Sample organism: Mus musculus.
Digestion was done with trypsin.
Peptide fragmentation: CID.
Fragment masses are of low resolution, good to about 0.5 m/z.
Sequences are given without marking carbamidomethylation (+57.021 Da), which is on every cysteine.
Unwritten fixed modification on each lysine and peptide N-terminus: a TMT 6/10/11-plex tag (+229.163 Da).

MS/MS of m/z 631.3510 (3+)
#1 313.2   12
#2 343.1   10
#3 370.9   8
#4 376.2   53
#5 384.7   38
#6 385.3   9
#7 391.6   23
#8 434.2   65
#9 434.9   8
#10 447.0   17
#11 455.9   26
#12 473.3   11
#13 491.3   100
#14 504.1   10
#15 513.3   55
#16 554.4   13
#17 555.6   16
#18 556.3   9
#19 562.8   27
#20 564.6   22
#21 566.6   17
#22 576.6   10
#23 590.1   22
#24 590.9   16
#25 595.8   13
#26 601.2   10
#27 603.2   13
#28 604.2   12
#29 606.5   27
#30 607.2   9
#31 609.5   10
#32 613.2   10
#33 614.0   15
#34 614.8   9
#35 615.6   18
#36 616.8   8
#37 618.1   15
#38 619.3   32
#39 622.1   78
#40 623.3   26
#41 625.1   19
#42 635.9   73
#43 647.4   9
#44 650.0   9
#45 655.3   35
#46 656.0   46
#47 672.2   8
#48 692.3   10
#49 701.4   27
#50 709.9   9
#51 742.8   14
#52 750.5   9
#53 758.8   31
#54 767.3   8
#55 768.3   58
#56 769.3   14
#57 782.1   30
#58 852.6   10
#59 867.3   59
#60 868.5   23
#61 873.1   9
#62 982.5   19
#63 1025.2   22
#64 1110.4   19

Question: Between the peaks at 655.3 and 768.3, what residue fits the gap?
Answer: The observed gap, 113.0, agrees with the residue mass of leucine or isoleucine (L/I), 113.1.

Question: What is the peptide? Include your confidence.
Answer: LLQAIVDQCMDK
Estimated probability: 0.99

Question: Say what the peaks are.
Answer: b1 (343.1); y1 (376.2); b5^2+ (384.7); y4^2+ (391.6); b6^2+ (434.2); y2 or b7^2+ (491.3); y6^2+ (513.3); b8^2+ (555.6); y7^2+ (562.8); y8^2+ (619.3); y3 (622.1); b9^2+ (635.9); b4 (655.3); b10^2+ (701.4); b11^2+ (758.8); b5 (768.3); b5 13C (769.3); y4 (782.1); b6 (867.3); b6 13C (868.5); b7 (982.5); y6 (1025.2); b8 (1110.4)

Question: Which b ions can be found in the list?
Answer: b1, b4, b5, b6, b7, b8, b9, b10 and b11.

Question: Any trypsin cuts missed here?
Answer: None.